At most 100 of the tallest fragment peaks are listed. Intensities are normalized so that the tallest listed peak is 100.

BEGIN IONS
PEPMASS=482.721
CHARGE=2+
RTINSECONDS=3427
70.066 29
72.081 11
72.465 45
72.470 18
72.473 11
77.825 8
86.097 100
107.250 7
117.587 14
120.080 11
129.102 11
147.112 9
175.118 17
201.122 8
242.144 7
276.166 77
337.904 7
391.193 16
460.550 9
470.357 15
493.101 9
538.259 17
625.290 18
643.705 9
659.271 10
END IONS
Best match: (-17.03)-QDLSFDTR - 0.99
PTMs: cyclisation to pyroglutamate on the N-terminus
Elemental formula: C41H61N11O16
Cleavages seen: 5 of 7
Protein match: Glycogen operon protein GlgX-like protein (glgX, A0A0K2GH55)
Neutral mass: 963.427 Da
What each peak is: {"L/I immonium": 86.097, "F immonium": 120.080, "y1": 175.118, "LS internal": 201.122, "y2": 276.166, "y3": 391.193, "y4": 538.259, "y5": 625.290}

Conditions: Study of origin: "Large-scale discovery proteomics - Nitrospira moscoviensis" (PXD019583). Derived from Nitrospira moscoviensis. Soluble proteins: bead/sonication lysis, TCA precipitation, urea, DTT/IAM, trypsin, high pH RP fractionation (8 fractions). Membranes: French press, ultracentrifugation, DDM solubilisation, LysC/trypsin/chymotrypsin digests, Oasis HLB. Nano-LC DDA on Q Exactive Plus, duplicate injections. Sample details: run type: fraction series; strain: M-1; genome: NZ_CP011801.1; material: cells; medium: NOB mineral salts medium with nitrite; setting: membrane bioreactor, steady state; extract: soluble protein fraction, high pH reversed-phase fractionated; fraction: high pH fraction 2. The digesting enzyme was trypsin.